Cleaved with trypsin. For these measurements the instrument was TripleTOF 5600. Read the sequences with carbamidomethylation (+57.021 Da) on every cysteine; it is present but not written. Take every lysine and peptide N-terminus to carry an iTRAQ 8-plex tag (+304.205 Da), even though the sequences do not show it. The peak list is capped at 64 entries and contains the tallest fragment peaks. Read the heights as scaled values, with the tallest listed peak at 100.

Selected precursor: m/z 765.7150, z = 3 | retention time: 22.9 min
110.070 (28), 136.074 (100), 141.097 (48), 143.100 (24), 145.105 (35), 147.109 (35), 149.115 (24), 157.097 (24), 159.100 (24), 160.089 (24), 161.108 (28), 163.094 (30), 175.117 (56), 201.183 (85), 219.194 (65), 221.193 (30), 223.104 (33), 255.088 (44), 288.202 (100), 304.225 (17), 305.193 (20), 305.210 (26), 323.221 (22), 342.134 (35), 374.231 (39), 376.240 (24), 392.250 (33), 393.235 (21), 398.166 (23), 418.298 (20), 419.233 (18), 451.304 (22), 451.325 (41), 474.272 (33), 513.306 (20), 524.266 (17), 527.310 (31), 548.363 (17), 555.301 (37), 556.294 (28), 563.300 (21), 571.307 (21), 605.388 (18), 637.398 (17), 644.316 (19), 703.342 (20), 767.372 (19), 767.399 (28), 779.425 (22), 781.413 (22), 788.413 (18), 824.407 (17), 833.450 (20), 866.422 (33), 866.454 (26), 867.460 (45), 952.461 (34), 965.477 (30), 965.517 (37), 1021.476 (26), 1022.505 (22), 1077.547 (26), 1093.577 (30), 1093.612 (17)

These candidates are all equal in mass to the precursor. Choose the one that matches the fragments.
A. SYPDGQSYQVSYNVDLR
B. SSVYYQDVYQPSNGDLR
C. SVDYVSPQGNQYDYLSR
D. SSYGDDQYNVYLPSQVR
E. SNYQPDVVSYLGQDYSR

A; SYPDGQSYQVSYNVDLR.

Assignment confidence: very high
Peak labels:
- imm. Y, 136.074
- y1, 175.117
- y2, 288.202
- cleaved tag, 305.210
- b1, 392.250
- internal PDGQ, 398.166
- a2, 527.310
- b2, 555.301
- b4, 767.399
- b5, 824.407
- y7, 866.422
- b6, 952.461
- y8, 965.517
- b7-H2O, 1021.476
- y9, 1093.577